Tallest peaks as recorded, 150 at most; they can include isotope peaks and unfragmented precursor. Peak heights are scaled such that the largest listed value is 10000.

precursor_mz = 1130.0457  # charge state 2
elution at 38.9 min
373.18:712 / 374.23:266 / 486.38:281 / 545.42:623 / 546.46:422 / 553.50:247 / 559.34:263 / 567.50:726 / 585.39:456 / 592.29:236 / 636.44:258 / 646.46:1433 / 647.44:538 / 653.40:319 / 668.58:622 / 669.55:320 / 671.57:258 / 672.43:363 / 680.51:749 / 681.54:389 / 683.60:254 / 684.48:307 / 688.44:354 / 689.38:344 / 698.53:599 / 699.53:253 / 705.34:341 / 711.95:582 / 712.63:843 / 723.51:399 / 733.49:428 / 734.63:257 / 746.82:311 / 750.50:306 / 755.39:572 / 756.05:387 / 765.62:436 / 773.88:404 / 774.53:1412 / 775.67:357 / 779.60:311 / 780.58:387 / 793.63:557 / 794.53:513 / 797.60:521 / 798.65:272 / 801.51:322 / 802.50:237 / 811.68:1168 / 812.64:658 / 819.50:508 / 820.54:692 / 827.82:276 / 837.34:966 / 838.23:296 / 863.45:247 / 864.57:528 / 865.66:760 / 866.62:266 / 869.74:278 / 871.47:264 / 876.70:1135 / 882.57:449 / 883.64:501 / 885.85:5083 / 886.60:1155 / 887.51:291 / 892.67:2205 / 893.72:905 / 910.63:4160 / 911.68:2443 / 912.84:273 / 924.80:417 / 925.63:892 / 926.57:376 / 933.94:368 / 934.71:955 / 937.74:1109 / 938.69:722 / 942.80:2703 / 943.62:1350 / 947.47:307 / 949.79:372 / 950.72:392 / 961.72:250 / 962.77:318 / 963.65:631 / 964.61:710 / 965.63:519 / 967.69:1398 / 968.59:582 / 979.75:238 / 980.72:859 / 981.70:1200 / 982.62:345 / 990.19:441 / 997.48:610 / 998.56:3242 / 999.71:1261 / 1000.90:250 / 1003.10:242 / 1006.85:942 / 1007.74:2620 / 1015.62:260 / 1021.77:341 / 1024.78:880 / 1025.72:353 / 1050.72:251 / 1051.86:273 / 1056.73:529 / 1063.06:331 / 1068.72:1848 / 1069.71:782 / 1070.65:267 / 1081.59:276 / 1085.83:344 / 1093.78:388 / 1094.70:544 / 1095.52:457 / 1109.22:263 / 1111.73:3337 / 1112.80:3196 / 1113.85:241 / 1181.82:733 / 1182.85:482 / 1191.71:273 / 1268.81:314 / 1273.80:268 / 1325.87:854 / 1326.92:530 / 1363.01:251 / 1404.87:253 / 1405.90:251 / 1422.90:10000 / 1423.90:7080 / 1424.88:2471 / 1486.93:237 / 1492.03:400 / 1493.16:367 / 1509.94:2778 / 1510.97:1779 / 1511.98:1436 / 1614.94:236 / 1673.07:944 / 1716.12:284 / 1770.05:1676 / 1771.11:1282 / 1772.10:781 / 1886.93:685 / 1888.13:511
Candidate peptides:
  FVENPYSPGSLMYKTGDVVR 90%
Molecular formula: C102H155N25O31S
Intensity explained: 42%
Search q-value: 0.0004
From protein: Surfactin synthase subunit 2 (srfAB, Q04747)
Protein's organism: Bacillus subtilis
Observed mass: 2258.077 Da
Stretches of unproven order: F1-E3, G16-D17, V18-R20
Matched peaks:
m/z 545.42: y5
m/z 646.46: y6
m/z 774.53: y7
m/z 937.74: y8
m/z 1068.72: y9
m/z 1181.82: y10
m/z 1268.81: y11
m/z 1325.87: y12
m/z 1422.90: y13
m/z 1509.94: y14
m/z 1673.07: y15
m/z 1770.05: y16
m/z 885.85: y16(2+)
m/z 942.80: y17(2+)
m/z 750.50: b6
m/z 934.71: b8
m/z 1191.71: b11
m/z 1886.93: b17
m/z 1404.87: y13-H2O
m/z 876.70: y16-H2O(2+)
m/z 733.49: b6-NH3
m/z 819.50: b7-H2O
m/z 820.54: b7-NH3
m/z 559.34: a5
m/z 963.65: a9
m/z 837.34: y15(2+) or b7
m/z 647.44: y6 iso1
m/z 734.63: b6-NH3 iso1
m/z 775.67: y7 iso1
m/z 938.69: y8 iso1
m/z 1069.71: y9 iso1
m/z 1182.85: y10 iso1
m/z 1326.92: y12 iso1
m/z 1423.90: y13 iso1
m/z 1510.97: y14 iso1
m/z 1771.11: y16 iso1

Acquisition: Sample organism: Bacillus subtilis subsp. subtilis str. 168. Digestion: trypsin. Peptide fragmentation: CID. Expect fragment mass errors of up to 0.5 m/z.